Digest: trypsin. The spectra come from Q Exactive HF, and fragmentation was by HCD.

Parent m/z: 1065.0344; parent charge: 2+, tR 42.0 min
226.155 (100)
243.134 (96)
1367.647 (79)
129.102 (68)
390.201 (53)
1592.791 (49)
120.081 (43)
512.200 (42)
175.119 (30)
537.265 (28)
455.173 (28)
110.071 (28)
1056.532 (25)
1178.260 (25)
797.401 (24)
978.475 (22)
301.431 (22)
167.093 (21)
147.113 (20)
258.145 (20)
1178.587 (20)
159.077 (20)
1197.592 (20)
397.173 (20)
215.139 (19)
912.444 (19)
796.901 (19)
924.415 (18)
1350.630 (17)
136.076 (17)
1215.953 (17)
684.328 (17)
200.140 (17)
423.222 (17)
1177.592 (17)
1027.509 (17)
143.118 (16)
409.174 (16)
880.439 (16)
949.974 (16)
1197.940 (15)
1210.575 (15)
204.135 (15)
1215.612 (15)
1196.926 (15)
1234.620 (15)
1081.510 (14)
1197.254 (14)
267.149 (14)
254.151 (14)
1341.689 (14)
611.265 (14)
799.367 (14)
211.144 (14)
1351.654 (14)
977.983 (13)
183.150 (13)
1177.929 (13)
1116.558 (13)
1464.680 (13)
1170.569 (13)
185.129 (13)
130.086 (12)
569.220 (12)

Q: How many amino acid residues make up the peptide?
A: Number of residues: 17.

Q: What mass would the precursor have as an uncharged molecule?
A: Result 2128.054 Da; calc: (m/z − 1.00728) × 2.

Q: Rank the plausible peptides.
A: LEFFPKPNEFTLENFEK 99%

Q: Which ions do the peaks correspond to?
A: imm. F 120.081, y1-H2O 129.102, y1-NH3 130.086, y1 147.113, a2 215.139, b2 243.134, y2-H2O 258.145, b3 390.201, y3 423.222, b4 537.265, y11^2+ 684.328, b13^2+ 796.901, b13^2+ isotope 797.401, y7 880.439, y8 1027.509, y11-NH3 1350.630, y11 1367.647, b13 1592.791

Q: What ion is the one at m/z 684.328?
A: Peak at m/z 684.328, assigned y11^2+: the last 11 residues (PNEFTLENFEK), charge 2+.

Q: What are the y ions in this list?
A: y1, y3, y7, y8 and y11.

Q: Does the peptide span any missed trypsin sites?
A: None were missed.